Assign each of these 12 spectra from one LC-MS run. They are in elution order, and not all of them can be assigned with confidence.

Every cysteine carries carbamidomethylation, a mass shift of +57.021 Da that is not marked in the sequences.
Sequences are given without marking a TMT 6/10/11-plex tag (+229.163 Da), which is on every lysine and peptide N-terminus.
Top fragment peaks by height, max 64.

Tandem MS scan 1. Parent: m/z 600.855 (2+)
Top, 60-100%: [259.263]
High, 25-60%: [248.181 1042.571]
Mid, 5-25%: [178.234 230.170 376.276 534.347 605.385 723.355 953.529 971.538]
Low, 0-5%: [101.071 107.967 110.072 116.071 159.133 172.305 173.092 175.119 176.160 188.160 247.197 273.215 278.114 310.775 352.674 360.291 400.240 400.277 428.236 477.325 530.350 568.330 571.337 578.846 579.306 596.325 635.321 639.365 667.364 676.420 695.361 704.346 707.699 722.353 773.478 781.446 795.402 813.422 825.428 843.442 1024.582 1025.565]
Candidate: Q[Ammonia-loss]SPAAGTK (tentative)
Interpreted peaks: 230.170 tag ion; 376.276 y1; 605.385 y4; 534.347 y3; 667.364 b5; 596.325 b4; 428.236 b2; 568.330 a4; 773.478 y6; 825.428 b7; 639.365 a5; 400.240 a2; 477.325 y2; 676.420 y5; 579.306 b4-NH3

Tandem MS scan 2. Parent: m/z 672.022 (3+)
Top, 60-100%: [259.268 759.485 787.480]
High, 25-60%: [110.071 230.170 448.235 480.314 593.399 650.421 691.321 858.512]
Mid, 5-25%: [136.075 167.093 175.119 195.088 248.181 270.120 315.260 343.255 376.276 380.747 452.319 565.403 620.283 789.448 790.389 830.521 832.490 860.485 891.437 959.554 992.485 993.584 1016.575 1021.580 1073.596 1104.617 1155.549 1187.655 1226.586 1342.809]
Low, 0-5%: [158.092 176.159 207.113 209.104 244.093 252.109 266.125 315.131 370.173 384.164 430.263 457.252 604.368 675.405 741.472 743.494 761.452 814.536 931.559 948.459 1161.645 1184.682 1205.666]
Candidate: LHIGHAYTTVAGDAMAR as its M+1 isotope (confident)
Modifications: only the fixed ones | Formula: C85[13C]4H142N25[15N]O25S | Theoretical neutral mass: 2012.0465 Da | Backbone bonds with an ion: 13 of 16 | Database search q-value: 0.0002 | Protein match: Methionine--tRNA ligase (metG, P37465) | Order taken from the database: G12-D13, A14-A16
Interpreted peaks: 759.485 a5; 787.480 b5; 650.421 b4; 480.314 b2; 110.071 H immonium; 858.512 b6; 448.235 y4; 230.170 tag ion; 593.399 b3; 691.321 y7; 343.255 b1; 992.485 y10; 167.093 internal-GH-CO; 1155.549 y11; 891.437 y9; 175.119 y1; 830.521 a6; 790.389 y8; 1104.617 b8-H2O; 315.260 a1; 620.283 y6; 452.319 a2; 1226.586 y12; 565.403 a3; 195.088 internal-GH; 993.584 a7; 1021.580 b7; 136.075 Y immonium; 244.093 internal-AGD; 209.104 internal-HA; 1205.666 b9-H2O; 315.131 internal-AGDA; 158.092 y1-NH3; 266.125 internal-GHA

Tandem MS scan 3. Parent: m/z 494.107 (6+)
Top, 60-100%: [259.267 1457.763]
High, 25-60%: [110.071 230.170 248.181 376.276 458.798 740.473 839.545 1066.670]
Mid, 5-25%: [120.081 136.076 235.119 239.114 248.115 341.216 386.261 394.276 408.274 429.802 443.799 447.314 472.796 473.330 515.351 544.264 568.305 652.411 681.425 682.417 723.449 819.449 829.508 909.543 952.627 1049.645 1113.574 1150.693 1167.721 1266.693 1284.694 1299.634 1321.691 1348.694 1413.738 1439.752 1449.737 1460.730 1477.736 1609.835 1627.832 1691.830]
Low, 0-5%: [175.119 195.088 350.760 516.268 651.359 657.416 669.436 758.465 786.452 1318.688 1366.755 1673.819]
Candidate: HTAPHVTLM[Oxidation]DEVDVTNLVAHRK as its M+2 isotope (fairly confident)
Modifications: oxidation on M9 | Formula: C123[13C]8H215N35[15N]2O38S | Theoretical neutral mass: 2956.5959 Da | Backbone bonds with an ion: 10 of 21 | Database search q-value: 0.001 | Protein match: Dihydrolipoyllysine-residue acetyltransferase component of pyruvate dehydrogenase complex (pdhC, P21883) | Order taken from the database: H1-D10, V12-D13, H20-R21
Interpreted peaks: 230.170 tag ion; 839.545 y5; 110.071 H immonium; 1066.670 y7; 740.473 y4; 376.276 y1; 952.627 y6; 1477.736 b11; 1691.830 b13; 1348.694 b10; 1284.694 b10-CH4SO; 1167.721 y8; 652.411 y3-NH3; 723.449 y4-NH3; 1049.645 y7-NH3; 1150.693 y8-NH3; 1449.737 a11; 1627.832 b13-CH4SO; 1413.738 b11-CH4SO; 515.351 y2-NH3; 1673.819 b13-H2O; 669.436 y3

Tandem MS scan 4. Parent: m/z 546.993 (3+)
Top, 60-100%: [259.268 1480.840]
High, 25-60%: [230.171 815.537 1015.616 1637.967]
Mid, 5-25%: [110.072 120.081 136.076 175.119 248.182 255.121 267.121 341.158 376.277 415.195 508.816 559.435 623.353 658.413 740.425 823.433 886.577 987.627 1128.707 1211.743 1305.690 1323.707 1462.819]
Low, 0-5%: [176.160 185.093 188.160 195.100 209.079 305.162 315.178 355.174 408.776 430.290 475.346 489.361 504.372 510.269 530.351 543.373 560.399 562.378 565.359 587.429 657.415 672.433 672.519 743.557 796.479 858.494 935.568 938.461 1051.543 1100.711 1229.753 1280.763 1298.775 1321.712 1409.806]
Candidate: KLDAELTSFR as its M+1 isotope (confident)
Modifications: only the fixed ones | Formula: C68[13C]8H126N16[15N]2O21 | Theoretical neutral mass: 1636.9554 Da | Backbone bonds with an ion: 8 of 9 | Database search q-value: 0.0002 | Protein match: Uncharacterized N-acetyltransferase YitH (yitH, O06743) | Order taken from the database: S8-F9
Interpreted peaks: 1637.967 parent; 230.171 tag ion; 815.537 b3; 1015.616 b5; 823.433 y7; 120.081 F immonium; 1128.707 b6; 175.119 y1; 1211.743 b7-H2O; 987.627 a5; 559.435 a1; 623.353 y5; 886.577 b4; 1051.543 y9; 1229.753 b7; 587.429 b1; 1298.775 b8-H2O; 938.461 y8; 672.519 a2; 305.162 y2-NH3; 1100.711 a6; 510.269 y4

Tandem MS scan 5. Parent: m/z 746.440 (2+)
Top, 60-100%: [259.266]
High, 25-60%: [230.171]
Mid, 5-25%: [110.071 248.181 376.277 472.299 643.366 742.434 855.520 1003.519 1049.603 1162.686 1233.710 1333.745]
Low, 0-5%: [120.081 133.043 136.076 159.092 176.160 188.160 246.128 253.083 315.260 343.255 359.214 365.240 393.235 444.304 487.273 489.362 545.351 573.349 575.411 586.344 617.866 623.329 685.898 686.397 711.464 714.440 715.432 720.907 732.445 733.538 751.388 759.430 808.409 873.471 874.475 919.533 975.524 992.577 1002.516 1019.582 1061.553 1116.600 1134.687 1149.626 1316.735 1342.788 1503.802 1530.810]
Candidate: LETWNELK as its M+1 isotope (confident)
Modifications: only the fixed ones | Formula: C63[13C]8H113N13[15N]2O19 | Theoretical neutral mass: 1489.8546 Da | Backbone bonds with an ion: 7 of 7 | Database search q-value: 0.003 | Protein match: Uncharacterized protein YuaE (yuaE, O32078) | Order taken from the database: none
Interpreted peaks: 230.171 tag ion; 376.277 y1; 472.299 b2; 1003.519 b6 13C; 489.362 y2; 315.260 a1; 732.445 y4; 573.349 b3; 343.255 b1; 874.475 b5 13C; 444.304 a2; 1002.516 b6; 1019.582 y6; 714.440 y4-H2O; 873.471 b5; 759.430 b4; 159.092 W immonium; 545.351 a3; 715.432 y4-NH3

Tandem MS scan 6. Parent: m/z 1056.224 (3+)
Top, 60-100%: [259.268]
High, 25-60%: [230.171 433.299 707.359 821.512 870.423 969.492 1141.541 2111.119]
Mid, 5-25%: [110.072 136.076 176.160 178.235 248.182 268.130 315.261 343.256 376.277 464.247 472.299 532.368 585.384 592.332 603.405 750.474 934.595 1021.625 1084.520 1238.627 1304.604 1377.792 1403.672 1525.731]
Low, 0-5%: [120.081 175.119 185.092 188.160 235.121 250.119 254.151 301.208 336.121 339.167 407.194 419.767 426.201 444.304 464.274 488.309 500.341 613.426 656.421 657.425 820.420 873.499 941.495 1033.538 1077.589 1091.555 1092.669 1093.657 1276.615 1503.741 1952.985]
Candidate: AYQN[Deamidated]YVDGYVVATNPSTASIAFAVGK as its M+1 isotope (fairly confident)
Modifications: deamidation on N4 | Formula: C139[13C]8H223N31[15N]2O44 | Theoretical neutral mass: 3164.6436 Da | Backbone bonds with an ion: 20 of 25 | Protein match: Putative sporulation hydrolase CotR (cotR, O06996) | Order taken from the database: V11-N14, P15-T17
Interpreted peaks: 230.171 tag ion; 707.359 b4; 433.299 y2; 969.492 b6; 870.423 b5; 821.512 y6; 1141.541 b8; 750.474 y5; 1304.604 b9; 1084.520 b7; 532.368 y3; 603.405 y4; 376.277 y1; 136.076 Y immonium; 592.332 b3; 1403.672 b10; 1021.625 y8; 1377.792 y12; 934.595 y7; 1276.615 a9; 336.121 internal-DGY; 941.495 a6; 301.208 b1; 120.081 F immonium; 1092.669 y9; 464.274 b2; 185.092 internal-PS

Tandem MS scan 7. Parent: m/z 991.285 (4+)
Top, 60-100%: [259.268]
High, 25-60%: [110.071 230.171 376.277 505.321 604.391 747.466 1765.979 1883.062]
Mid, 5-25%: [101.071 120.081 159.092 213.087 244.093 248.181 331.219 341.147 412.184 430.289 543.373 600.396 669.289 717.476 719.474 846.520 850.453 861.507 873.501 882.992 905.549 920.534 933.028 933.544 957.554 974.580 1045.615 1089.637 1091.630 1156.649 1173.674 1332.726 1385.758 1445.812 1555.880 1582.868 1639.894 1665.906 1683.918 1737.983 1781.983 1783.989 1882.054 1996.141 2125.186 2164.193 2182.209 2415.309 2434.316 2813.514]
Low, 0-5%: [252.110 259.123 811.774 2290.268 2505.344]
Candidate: TVLGFWGVQDLHTVVIEGHNAAPDQAQEIVEK as its M+3 isotope (fairly confident)
Modifications: only the fixed ones | Formula: C173[13C]8H282N44[15N]2O53 | Theoretical neutral mass: 3958.0994 Da | Backbone bonds with an ion: 21 of 31 | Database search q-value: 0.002 | Protein match: FMN-dependent NADH:quinone oxidoreductase 1 (azoR1, O35022) | Order taken from the database: G7-V8, Q9-D10, I16-A22, P23-D24
Interpreted peaks: 110.071 H immonium; 747.466 b5; 230.171 tag ion; 604.391 y3; 376.277 y1; 1883.062 b15 13C; 505.321 y2; 1665.906 b13-H2O; 717.476 y4; 600.396 b4; 1332.726 b10; 1683.918 b13; 933.544 b6; 846.520 y5; 1089.637 b8; 543.373 b3; 1385.758 y10; 1582.868 b12; 341.147 internal-PDQ; 159.092 W immonium; 331.219 b1; 1445.812 b11; 430.289 b2; 244.093 internal-QD; 974.580 y6; 1045.615 y7; 719.474 a5; 957.554 y6-NH3; 412.184 internal-APDQ; 1882.054 b15; 120.081 F immonium; 213.087 internal-PD; 882.992 b14-H2O²⁺; 2164.193 b18-NH3; 905.549 a6; 669.289 internal-PDQAQE; 101.071 Q immonium; 1156.649 y8-NH3; 1173.674 y8; 252.110 internal-HN

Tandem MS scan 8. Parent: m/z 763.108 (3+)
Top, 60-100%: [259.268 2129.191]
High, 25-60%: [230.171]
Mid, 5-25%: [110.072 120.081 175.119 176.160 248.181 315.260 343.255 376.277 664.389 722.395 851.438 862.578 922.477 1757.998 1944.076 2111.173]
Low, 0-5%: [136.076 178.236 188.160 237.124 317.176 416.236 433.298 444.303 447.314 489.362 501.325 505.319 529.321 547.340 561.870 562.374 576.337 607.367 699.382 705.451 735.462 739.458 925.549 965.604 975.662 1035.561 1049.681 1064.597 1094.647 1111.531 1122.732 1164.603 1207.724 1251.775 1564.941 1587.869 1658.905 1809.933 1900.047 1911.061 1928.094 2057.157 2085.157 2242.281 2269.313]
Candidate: ITYDEAIEFLKEK as its M+1 isotope (confident)
Modifications: only the fixed ones | Formula: C98[13C]12H175N18[15N]3O30 | Theoretical neutral mass: 2285.3127 Da | Backbone bonds with an ion: 12 of 12 | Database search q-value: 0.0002 | Protein match: Asparagine--tRNA ligase (asnS, P39772) | Order taken from the database: none
Interpreted peaks: 230.171 tag ion; 376.277 y1; 722.395 b4; 922.477 b6; 315.260 a1; 343.255 b1; 851.438 b5; 120.081 F immonium; 1944.076 y12; 862.578 y3; 1164.603 b8; 136.076 Y immonium; 505.319 y2; 975.662 y4; 1035.561 b7; 444.303 b2; 1251.775 y6; 562.374 y5²⁺ 13C; 607.367 b3; 1122.732 y5; 1564.941 y9; 1911.061 b12; 561.870 y5²⁺

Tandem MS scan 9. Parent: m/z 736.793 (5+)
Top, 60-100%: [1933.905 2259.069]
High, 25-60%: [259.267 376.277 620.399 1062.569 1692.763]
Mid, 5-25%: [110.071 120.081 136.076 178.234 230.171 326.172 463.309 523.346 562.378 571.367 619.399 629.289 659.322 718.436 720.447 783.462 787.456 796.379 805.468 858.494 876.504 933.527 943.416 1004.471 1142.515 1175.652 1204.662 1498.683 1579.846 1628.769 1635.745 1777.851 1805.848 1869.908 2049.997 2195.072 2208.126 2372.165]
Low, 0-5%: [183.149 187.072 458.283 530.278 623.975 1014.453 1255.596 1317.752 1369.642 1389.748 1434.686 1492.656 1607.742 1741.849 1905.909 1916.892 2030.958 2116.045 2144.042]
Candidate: GNEEHM[Oxidation]AQINEHGIQPIDLVVVNLYPFK as its M+1 isotope (fairly confident)
Modifications: oxidation on M6 | Formula: C160[13C]8H262N40[15N]2O48S | Theoretical neutral mass: 3677.9281 Da | Backbone bonds with an ion: 21 of 27 | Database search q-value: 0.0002 | Protein match: Bifunctional purine biosynthesis protein PurH (purH, P12048) | Order taken from the database: G1-E3, V20-L24
Interpreted peaks: 2259.069 b18; 1933.905 b15; 620.399 y3; 1692.763 b13; 376.277 y1; 2195.072 b18-CH4SO; 1805.848 b14; 1869.908 b15-CH4SO; 230.171 tag ion; 523.346 y2; 326.172 internal-PID; 783.462 y4; 796.379 b5; 1777.851 a14; 1635.745 b12; 1628.769 b13-CH4SO; 136.076 Y immonium; 943.416 b6; 1498.683 b11; 110.071 H immonium; 659.322 b4; 2372.165 b19; 120.081 F immonium; 1142.515 b8; 1741.849 b14-CH4SO; 1607.742 a12; 2030.958 b16; 1014.453 b7; 2144.042 b17; 1434.686 b11-CH4SO; 1905.909 a15; 2116.045 a17; 1916.892 b15-NH3; 1255.596 b9; 530.278 b3; 1369.642 b10

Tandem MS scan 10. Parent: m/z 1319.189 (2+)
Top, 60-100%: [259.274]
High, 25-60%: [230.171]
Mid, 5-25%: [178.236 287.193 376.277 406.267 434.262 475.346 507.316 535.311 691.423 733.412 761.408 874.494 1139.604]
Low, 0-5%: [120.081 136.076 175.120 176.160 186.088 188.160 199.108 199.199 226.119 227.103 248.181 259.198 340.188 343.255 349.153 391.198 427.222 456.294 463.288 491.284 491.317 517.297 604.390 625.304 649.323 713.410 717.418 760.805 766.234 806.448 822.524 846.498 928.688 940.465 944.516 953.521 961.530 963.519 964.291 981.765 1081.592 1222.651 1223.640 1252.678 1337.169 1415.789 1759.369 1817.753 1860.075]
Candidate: GFTPEISFNYLGQFDSEVK as its M+1 isotope (leaning); or GFTPEISFNYLGQ[Deamidated]FDSEVK (doubtful)
Either deamidation, or the instrument picked a heavier isotope.
Protein match: Surfactin synthase subunit 2 (srfAB, Q04747)
Interpreted peaks, taking the likeliest candidate: 230.171 tag ion; 535.311 b3; 761.408 b5; 376.277 y1; 434.262 b2; 406.267 a2; 691.423 y4; 507.316 a3; 287.193 b1; 733.412 a5; 475.346 y2; 874.494 b6; 806.448 y5; 227.103 internal-PE; 953.521 y6; 961.530 b7; 120.081 F immonium; 259.198 a1; 604.390 y3; 199.108 internal-TP; 846.498 a6; 517.297 b3-H2O; 186.088 internal-GQ; 340.188 internal-PEI; 136.076 Y immonium; 349.153 internal-SFN; 427.222 internal-PEIS; 391.198 internal-NYL

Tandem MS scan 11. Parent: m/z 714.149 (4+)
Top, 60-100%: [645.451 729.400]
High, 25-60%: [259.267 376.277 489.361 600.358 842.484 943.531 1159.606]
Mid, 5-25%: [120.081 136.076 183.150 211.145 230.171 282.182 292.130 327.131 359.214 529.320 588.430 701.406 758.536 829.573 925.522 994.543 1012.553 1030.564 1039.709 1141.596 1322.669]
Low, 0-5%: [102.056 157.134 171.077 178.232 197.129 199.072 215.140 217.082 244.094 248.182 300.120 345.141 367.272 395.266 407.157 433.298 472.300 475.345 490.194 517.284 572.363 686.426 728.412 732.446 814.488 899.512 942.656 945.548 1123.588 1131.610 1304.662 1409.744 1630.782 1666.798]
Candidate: ELGAELTSEYQDTFPLAIGVLK as its M+1 isotope (confident)
Modifications: only the fixed ones | Formula: C125[13C]8H212N26[15N]2O40 | Theoretical neutral mass: 2851.5625 Da | Backbone bonds with an ion: 19 of 21 | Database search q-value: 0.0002 | Protein match: Hypoxanthine-guanine phosphoribosyltransferase (hprT, P37472) | Order taken from the database: Q11-T13
Interpreted peaks: 729.400 b5; 645.451 y4; 489.361 y2; 376.277 y1; 842.484 b6; 600.358 b4; 943.531 b7; 1159.606 b9; 1039.709 y8; 758.536 y5; 230.171 tag ion; 1141.596 b9-H2O; 1012.553 b8-H2O; 136.076 Y immonium; 925.522 b7-H2O; 588.430 y3; 829.573 y6; 529.320 b3; 282.182 internal-PLA; 120.081 F immonium; 183.150 internal-PL-CO; 1322.669 b10; 211.145 internal-PL; 1030.564 b8; 701.406 a5; 359.214 b1; 292.130 internal-YQ; 327.131 internal-QDT-H2O; 102.056 E immonium; 217.082 internal-SE; 407.157 internal-YQD; 472.300 b2; 1131.610 a9; 814.488 a6; 572.363 a4; 1666.798 b13; 942.656 y7; 244.094 internal-QD; 197.129 internal-LT-H2O; 1304.662 b10-H2O; 345.141 internal-QDT; 199.072 internal-SE-H2O; 395.266 internal-PLAI; 215.140 internal-LT

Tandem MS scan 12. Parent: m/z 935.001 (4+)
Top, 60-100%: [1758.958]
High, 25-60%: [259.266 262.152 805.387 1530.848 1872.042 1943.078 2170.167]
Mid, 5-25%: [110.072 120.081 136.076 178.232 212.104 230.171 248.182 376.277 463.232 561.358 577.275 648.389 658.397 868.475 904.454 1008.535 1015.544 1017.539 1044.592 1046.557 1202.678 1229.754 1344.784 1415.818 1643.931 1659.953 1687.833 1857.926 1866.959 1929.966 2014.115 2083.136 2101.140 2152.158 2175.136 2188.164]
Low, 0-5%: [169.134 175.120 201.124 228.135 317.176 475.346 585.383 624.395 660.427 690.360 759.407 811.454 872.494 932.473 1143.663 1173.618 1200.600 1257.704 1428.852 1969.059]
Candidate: DTVLVDKDADLDLAASSIVYSAFGYSGQK as its M+1 isotope (confident)
Modifications: only the fixed ones | Formula: C159[13C]12H270N35[15N]3O54 | Theoretical neutral mass: 3734.9863 Da | Backbone bonds with an ion: 20 of 28 | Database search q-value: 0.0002 | Protein match: 1-pyrroline-5-carboxylate dehydrogenase (rocA, P39634) | Order taken from the database: D1-L4, V5-D6, I18-Y20, S21-A22, G27-Q28
Interpreted peaks: 1758.958 b12; 1872.042 b13; 1530.848 b10; 2170.167 b17-H2O; 1943.078 b14; 376.277 y1; 230.171 tag ion; 2014.115 b15; 868.475 y6; 120.081 F immonium; 1015.544 y7; 1344.784 b8; 648.389 y4; 2083.136 b16-H2O; 136.076 Y immonium; 1643.931 b11; 561.358 y3; 1415.818 b9; 2188.164 b17; 2101.140 b16; 658.397 b4; 1229.754 b7; 1173.618 y9; 872.494 b6; 811.454 y5; 201.124 internal-TV

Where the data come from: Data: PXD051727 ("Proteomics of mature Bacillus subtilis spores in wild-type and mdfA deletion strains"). The sample was taken from Bacillus subtilis PY79. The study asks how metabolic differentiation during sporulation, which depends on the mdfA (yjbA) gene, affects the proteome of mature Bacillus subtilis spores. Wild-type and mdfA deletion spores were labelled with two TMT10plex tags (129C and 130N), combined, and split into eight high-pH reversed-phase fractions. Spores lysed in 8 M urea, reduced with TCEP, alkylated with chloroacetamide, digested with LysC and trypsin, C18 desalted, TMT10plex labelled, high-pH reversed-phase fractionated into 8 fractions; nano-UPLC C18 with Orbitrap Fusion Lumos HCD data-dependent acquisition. Conditions of this sample: strain: PY79; material: mature spores; extract: high pH reversed-phase peptide fraction; fraction: 5. Enzymatic digestion was performed using trypsin.